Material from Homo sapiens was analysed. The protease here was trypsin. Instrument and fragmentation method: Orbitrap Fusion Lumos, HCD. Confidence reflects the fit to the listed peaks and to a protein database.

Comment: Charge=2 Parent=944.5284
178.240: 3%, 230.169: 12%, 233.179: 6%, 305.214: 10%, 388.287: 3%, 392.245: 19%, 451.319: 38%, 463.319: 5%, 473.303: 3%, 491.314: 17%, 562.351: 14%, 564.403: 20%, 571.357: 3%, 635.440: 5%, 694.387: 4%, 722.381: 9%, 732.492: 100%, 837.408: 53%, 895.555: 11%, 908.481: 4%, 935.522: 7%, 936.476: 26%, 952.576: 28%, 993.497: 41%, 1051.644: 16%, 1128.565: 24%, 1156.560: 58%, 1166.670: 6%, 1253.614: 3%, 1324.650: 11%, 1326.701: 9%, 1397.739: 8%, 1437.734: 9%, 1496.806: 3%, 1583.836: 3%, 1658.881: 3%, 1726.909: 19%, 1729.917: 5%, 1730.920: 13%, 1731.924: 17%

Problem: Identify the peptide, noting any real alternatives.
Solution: [+304.2071]-SVAC[+57.0215]DVGYPALK[+304.2071]
Confidence in the match: high

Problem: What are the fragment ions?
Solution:
ion	m/z
cleaved tag	305.214
b1	392.245
y1	451.319
a2	463.319
b2-H2O	473.303
b2	491.314
b3	562.351
y2	564.403
y3	635.440
a4	694.387
b4	722.381
y4	732.492
b5	837.408
y5	895.555
a6	908.481
p-H2O++	935.522
b6	936.476
y6	952.576
b7	993.497
y7	1051.644
a8	1128.565
b8	1156.560
y8	1166.670
b9	1253.614
b10	1324.650
y9	1326.701
y10	1397.739
b11	1437.734
y11	1496.806

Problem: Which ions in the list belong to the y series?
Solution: y1, y2, y3, y4, y5, y6, y7, y8, y9, y10 and y11.

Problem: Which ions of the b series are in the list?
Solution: b1, b2, b3, b4, b5, b6, b7, b8, b9, b10 and b11.

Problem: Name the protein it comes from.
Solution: Integrin alpha-2 (ITGA2, P17301), residues 873 to 884.

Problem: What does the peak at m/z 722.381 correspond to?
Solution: What appears at m/z 722.381 is b4, namely the first 4 residues (SVAC), charge 1+.